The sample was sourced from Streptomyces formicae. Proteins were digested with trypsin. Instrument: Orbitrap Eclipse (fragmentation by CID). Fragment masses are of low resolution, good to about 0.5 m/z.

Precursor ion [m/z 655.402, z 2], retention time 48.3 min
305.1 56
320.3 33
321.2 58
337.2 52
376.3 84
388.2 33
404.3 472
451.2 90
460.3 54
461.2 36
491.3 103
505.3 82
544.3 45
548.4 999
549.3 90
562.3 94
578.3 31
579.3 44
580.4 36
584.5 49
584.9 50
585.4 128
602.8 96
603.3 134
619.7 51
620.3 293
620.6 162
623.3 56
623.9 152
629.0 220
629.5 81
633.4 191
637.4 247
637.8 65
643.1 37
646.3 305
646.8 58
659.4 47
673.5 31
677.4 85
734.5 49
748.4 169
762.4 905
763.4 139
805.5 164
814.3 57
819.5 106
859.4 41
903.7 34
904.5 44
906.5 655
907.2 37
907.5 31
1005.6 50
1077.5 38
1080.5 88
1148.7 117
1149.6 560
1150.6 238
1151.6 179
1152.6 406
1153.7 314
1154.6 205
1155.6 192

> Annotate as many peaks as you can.
451.2 -> y1, 548.4 -> y2, 677.4 -> y3, 748.4 -> y4, 819.5 -> y5, 906.5 -> y6, 404.3 -> b1, 491.3 -> b2, 562.3 -> b3, 633.4 -> b4, 762.4 -> b5, 859.4 -> b6, 659.4 -> y3-18, 544.3 -> b3-18, 376.3 -> a1, 734.5 -> a5, 646.3 -> p-18(2+), 549.3 -> y2+i, 763.4 -> b5+i

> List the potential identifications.
(tmtpro)-VSAAEPK(tmtpro) [very strong, 99%]

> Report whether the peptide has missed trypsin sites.
It has none.

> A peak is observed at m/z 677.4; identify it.
For m/z 677.4, the assignment is y3: the last 3 residues (EPK), charge 1+.

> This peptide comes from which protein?
RNA polymerase sigma factor SigA (sigA, A0A291QGY4), residues 71 to 77.